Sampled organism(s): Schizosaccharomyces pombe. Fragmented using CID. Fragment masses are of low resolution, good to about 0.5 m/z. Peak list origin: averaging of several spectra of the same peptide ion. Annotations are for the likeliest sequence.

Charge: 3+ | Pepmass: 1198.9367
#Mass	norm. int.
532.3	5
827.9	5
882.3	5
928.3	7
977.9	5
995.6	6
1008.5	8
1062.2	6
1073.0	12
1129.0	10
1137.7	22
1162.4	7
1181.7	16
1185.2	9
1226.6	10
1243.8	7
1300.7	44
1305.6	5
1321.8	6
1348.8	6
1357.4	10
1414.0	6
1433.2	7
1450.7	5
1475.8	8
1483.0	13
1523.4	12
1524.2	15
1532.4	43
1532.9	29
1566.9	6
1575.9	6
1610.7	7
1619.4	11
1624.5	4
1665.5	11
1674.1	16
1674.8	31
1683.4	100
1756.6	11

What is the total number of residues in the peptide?
The peptide has 33 residues.

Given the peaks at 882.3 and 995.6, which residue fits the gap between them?
The observed gap, 113.3, agrees with the residue mass of leucine or isoleucine (L/I), 113.1.

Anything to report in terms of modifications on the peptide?
Yes. Present: carbamidomethylation on C15.

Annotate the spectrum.
y5: 532.3
y12: 1226.6
y16^2+: 827.9
y19^2+: 1008.5
y20^2+: 1073.0
y21^2+: 1137.7
y23^2+: 1243.8
y24^2+: 1300.7
y25^2+: 1357.4
y26^2+: 1414.0
b8: 882.3
b9: 995.6
b12: 1321.8
b13: 1450.7
b26^2+: 1433.2
b27^2+: 1483.0
b28^2+: 1532.4
b30^2+: 1619.4
b31^2+: 1683.4
b28-H2O^2+: 1523.4
b29-H2O^2+: 1566.9
b21^2+ or y22-H2O^2+: 1185.2
b31-H2O^2+ or b31-NH3^2+: 1674.8

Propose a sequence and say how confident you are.
- LLSLNDLLINVIEEC(+57.02)SNSDLIHSGTNVVSSQPN | 0.99

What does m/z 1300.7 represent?
The signal at m/z 1300.7 corresponds to y24^2+, namely the last 24 residues (NVIEECSNSDLIHSGTNVVSSQPN), charge 2+.

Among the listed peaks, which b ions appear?
b8, b9, b12, b13, b26, b27, b28, b30 and b31.

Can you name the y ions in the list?
y5, y12, y16, y19, y20, y21, y23, y24, y25 and y26.

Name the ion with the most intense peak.
The signal at m/z 1683.4 corresponds to b31^2+, namely the first 31 residues (LLSLNDLLINVIEECSNSDLIHSGTNVVSSQ), charge 2+.